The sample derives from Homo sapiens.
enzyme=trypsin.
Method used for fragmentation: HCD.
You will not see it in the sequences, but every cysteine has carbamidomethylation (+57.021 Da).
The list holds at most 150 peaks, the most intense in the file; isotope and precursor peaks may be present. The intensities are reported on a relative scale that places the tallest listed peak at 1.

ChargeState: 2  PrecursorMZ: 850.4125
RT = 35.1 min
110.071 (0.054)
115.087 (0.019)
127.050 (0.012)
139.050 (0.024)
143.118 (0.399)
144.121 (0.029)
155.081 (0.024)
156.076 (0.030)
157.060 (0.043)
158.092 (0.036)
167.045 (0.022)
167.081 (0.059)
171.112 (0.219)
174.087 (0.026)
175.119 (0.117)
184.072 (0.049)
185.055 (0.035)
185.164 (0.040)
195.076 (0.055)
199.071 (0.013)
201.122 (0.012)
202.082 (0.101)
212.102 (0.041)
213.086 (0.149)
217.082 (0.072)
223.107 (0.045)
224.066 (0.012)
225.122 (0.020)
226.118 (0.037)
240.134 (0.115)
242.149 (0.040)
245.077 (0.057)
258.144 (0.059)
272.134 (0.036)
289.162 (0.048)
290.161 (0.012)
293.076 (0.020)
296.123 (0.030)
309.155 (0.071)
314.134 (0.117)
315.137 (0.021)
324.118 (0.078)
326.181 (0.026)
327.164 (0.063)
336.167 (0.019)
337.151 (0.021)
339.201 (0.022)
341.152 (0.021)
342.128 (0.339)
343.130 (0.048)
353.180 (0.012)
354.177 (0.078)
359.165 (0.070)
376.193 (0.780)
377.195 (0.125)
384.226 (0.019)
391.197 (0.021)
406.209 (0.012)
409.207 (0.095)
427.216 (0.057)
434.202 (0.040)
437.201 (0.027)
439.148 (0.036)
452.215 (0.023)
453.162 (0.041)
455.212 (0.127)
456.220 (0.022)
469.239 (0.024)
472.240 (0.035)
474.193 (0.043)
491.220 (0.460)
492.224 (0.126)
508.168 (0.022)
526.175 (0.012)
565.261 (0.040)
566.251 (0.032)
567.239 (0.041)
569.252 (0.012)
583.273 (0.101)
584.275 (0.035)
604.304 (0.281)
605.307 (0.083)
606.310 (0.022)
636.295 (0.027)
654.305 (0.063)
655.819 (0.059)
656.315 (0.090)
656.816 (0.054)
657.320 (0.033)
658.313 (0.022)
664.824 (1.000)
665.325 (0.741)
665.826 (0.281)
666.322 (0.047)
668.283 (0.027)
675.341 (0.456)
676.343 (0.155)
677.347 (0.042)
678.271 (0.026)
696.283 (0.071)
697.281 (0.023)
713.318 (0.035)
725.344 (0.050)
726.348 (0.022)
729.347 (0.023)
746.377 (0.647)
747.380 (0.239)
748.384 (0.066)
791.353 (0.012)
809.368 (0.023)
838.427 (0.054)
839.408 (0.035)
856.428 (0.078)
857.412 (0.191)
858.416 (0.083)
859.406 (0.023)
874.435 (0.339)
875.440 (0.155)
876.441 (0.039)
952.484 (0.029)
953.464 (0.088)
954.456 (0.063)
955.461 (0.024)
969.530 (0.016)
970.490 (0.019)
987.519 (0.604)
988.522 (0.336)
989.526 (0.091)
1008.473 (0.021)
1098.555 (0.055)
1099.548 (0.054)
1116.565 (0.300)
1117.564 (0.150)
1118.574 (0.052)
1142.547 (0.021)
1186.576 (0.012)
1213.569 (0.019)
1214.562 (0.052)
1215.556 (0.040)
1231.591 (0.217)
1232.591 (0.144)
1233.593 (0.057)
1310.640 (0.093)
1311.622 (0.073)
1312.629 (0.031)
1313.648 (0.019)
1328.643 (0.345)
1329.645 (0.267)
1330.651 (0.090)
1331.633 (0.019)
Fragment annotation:
mz,ion
175.119,y(1)
289.162,y(2)
376.193,y(3)
491.220,y(4)
604.304,y(5)
675.341,y(6)
746.377,y(7)
874.435,y(8)
987.519,y(9)
1116.565,y(10)
1231.591,y(11)
1328.643,y(12)
664.824,y(12)++
171.112,b(2)
258.144,b(3)
469.239,b(5)
158.092,y(1)-NH3
272.134,y(2)-NH3
359.165,y(3)-NH3
474.193,y(4)-NH3
658.313,y(6)-NH3
729.347,y(7)-NH3
856.428,y(8)-H2O
857.412,y(8)-NH3
970.490,y(9)-NH3
1098.555,y(10)-H2O
1213.569,y(11)-H2O
1214.562,y(11)-NH3
1310.640,y(12)-H2O
1311.622,y(12)-NH3
655.819,y(12)-H2O++
656.315,y(12)-NH3++
240.134,b(3)-H2O
354.177,b(4)-H2O
452.215,b(5)-NH3
566.251,b(6)-H2O
567.239,b(6)-NH3
696.283,b(7)-NH3
809.368,b(8)-NH3
143.118,a(2)
174.087,internal SN-CO
184.072,internal SN-H2O
201.122,internal LS
202.082,internal SN
212.102,internal NP
213.086,internal PN[Deamidated]
217.082,internal N[Deamidated]E-CO
242.149,internal LQ
245.077,internal N[Deamidated]E
324.118,internal PN[Deamidated]E-H2O
342.128,internal PN[Deamidated]E
384.226,internal LQAA
455.212,internal PN[Deamidated]EL
583.273,internal PN[Deamidated]ELQ
654.305,internal PN[Deamidated]ELQA
144.121,a(2) isotope
343.130,internal PN[Deamidated]E isotope
377.195,y(3) isotope
492.224,y(4) isotope
584.275,internal PN[Deamidated]ELQ isotope
605.307,y(5) isotope
606.310,y(5) 2nd isotope
656.816,y(12)-NH3++ isotope
657.320,y(12)-NH3++ 2nd isotope
665.325,y(12)++ isotope
665.826,y(12)++ 2nd isotope
666.322,y(12)++ 3rd isotope
676.343,y(6) isotope
677.347,y(6) 2nd isotope
697.281,b(7)-NH3 isotope
747.380,y(7) isotope
748.384,y(7) 2nd isotope
858.416,y(8)-NH3 isotope
875.440,y(8) isotope
876.441,y(8) 2nd isotope
988.522,y(9) isotope
989.526,y(9) 2nd isotope
1117.564,y(10) isotope
1118.574,y(10) 2nd isotope
1215.556,y(11)-NH3 isotope
1232.591,y(11) isotope
1233.593,y(11) 2nd isotope
1312.629,y(12)-NH3 isotope
1329.645,y(12) isotope
1330.651,y(12) 2nd isotope
Peptide: GLSNPN[Deamidated]ELQAAIDSNR
Conf.: almost certain, 99%
Modified residues: deamidation on N6 | Theoretical neutral mass: 1698.8173 Da | Taxon: Homo sapiens | Residues the ladder does not order: G1-L2